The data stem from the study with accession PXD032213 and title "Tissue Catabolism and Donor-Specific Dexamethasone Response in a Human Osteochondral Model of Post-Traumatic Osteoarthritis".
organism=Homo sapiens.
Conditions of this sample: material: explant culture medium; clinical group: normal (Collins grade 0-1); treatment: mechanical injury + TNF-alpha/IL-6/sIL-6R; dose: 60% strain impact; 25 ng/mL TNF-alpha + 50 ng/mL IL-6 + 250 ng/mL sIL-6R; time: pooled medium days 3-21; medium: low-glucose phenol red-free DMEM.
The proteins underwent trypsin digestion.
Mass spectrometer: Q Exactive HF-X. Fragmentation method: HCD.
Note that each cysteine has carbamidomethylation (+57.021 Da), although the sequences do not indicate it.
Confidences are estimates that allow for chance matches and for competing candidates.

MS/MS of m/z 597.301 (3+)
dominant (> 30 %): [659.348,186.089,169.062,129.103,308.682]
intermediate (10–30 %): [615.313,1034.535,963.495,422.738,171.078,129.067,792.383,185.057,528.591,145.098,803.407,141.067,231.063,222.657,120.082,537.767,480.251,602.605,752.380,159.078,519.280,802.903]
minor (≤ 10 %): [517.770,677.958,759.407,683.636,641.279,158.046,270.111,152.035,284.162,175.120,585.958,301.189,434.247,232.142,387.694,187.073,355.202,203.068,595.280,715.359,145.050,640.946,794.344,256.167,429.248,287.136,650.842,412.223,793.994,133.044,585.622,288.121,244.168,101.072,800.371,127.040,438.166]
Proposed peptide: unknown